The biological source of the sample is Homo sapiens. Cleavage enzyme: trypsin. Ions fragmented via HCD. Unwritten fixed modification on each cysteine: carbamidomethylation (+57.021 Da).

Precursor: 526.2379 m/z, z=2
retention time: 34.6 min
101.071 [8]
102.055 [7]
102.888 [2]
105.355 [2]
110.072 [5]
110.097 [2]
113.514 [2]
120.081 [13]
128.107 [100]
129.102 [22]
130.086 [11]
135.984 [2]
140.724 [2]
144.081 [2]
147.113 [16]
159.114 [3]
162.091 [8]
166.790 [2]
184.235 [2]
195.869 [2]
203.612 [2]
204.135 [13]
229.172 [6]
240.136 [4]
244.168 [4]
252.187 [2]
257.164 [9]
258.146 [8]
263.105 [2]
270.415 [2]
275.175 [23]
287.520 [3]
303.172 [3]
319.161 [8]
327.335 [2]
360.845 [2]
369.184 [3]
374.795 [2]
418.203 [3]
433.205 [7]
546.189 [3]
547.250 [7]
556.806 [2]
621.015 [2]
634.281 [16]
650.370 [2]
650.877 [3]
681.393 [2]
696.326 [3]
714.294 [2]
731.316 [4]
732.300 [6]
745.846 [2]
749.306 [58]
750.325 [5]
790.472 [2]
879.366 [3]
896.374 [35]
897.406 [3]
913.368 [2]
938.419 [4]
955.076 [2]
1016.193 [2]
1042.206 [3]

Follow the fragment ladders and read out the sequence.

The precursor m/z of 526.2379 at charge 2+ translates to a neutral mass of 1050.461 Da.

y-ion ladder, read starting at the C-terminus, from H2O plus a proton (19.018):
y1 147.113: +128.095 = K
y2 204.135: +57.022 = G
y3 319.161: +115.026 = D
y4 433.205: +114.044 = N
y5 547.250: +114.045 = N
y6 634.281: +87.031 = S
y7 749.306: +115.025 = D
y8 896.374: +147.068 = F
What remains between the final y ion and the whole peptide (MH+)? 155.09 = L/I with the terminal +42.01

b ions: N-terminus first, starting mass one proton (1.007):
b 303.172: +302.165 = unidentified residues
b 418.203: +115.031 = D

The peptide comes out as (+42.01)-LFDSNNDGK, calculated mass 1050.462 Da. The steps do not tell L from I, so the letters chosen there are not shown by the ladders.

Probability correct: 99%
Annotation: 128.11 a1, 749.31 y7, 896.37 y8, 275.18 a2, 129.10 y1-18, 634.28 y6, 147.11 y1, 120.08 imm. F, 204.14 y2, 130.09 y1-17, 319.16 y3, 433.21 y4, 547.25 y5, 418.20 b3, 303.17 b2, 263.11 int FD